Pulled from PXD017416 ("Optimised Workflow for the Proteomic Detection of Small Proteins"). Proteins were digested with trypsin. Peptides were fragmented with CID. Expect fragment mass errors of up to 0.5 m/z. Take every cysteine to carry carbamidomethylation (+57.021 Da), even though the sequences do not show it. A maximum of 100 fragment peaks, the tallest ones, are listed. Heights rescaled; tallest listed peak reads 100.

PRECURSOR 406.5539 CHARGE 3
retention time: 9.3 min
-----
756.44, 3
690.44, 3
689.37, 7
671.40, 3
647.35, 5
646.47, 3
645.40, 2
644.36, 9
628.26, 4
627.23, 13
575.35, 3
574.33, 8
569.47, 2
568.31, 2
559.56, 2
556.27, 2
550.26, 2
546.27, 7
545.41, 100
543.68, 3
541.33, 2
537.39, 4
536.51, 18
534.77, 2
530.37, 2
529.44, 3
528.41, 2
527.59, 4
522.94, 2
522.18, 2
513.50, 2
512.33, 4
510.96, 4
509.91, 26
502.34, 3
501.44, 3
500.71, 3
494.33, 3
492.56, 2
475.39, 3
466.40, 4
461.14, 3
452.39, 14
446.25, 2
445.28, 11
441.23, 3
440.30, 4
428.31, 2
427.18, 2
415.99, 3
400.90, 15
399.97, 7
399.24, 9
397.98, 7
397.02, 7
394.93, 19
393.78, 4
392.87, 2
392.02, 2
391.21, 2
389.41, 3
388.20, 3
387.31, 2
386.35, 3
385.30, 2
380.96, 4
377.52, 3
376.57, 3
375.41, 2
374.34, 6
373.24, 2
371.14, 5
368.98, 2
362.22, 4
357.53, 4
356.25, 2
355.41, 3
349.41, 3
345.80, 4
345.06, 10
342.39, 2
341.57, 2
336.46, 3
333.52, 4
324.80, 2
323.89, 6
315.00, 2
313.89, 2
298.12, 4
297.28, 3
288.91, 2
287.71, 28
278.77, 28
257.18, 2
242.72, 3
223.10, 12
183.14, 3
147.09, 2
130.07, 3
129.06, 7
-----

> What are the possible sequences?
KADTLDEARAK - 0.99

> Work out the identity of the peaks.
m/z 147.09: y1
m/z 223.10: y4(2+)
m/z 278.77: y5-18(2+)
m/z 287.71: y5(2+)
m/z 345.06: y6(2+)
m/z 374.34: y3
m/z 375.41: y3 13C
m/z 399.24: b4-17
m/z 400.90: precursor-18(3+)
m/z 445.28: y4
m/z 446.25: y4 13C
m/z 452.39: y8(2+)
m/z 509.91: y9(2+)
m/z 536.51: b10(2+) or y10-18(2+)
m/z 545.41: y10(2+)
m/z 574.33: y5
m/z 575.35: y5 13C
m/z 644.36: b6
m/z 645.40: b6 13C
m/z 689.37: y6
m/z 690.44: y6 13C

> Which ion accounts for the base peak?
The ion y10(2+) accounts for m/z 545.41: the last 10 residues (ADTLDEARAK), charge 2+.

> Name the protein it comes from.
Pyrimidine-nucleoside phosphorylase (pdp, P39142), residues 285 to 295.

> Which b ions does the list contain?
b6.

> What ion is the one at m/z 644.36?
m/z 644.36 is identified as b6, representing the first 6 residues (KADTLD), charge 1+.